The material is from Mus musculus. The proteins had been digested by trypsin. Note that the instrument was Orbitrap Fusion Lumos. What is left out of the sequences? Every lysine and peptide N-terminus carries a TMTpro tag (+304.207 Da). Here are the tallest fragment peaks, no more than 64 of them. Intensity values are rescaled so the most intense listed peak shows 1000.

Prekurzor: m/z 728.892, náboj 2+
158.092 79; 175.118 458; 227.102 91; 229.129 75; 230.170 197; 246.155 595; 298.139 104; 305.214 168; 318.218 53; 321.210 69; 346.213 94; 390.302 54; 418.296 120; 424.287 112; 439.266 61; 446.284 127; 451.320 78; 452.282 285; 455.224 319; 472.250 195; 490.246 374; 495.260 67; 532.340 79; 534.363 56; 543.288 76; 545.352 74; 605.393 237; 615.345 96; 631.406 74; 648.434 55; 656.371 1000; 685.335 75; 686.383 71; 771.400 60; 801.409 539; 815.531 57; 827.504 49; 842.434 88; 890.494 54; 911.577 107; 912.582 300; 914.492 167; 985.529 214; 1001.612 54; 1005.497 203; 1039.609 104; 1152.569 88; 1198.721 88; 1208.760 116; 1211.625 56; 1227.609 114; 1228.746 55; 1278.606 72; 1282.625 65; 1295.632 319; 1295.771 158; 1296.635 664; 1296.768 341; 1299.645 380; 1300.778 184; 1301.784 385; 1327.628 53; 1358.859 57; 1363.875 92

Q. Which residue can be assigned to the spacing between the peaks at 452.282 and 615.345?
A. Gap of 163.063 observed, consistent with residue mass 163.063 for tyrosine (Y).

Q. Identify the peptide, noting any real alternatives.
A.
1. FYADLAPEAR [very strong, 99%]

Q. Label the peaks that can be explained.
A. 175.118 [y1], 246.155 [y2], 472.250 [y4], 543.288 [y5], 656.371 [y6], 771.400 [y7], 842.434 [y8], 1005.497 [y9], 452.282 [b1], 615.345 [b2], 686.383 [b3], 801.409 [b4], 914.492 [b5], 985.529 [b6], 1211.625 [b8], 158.092 [y1-NH3], 229.129 [y2-NH3], 455.224 [y4-NH3], 424.287 [a1], 227.102 [internal PE], 298.139 [internal APE], 305.214 [whole tag]

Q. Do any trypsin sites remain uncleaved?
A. Zero missed sites.

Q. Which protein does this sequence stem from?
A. UDP-N-acetylhexosamine pyrophosphorylase-like protein 1 (Uap1l1, Q3TW96), residues 22 to 31.

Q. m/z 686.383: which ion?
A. At m/z 686.383 the ion is b3, which denotes the first 3 residues (FYA), charge 1+.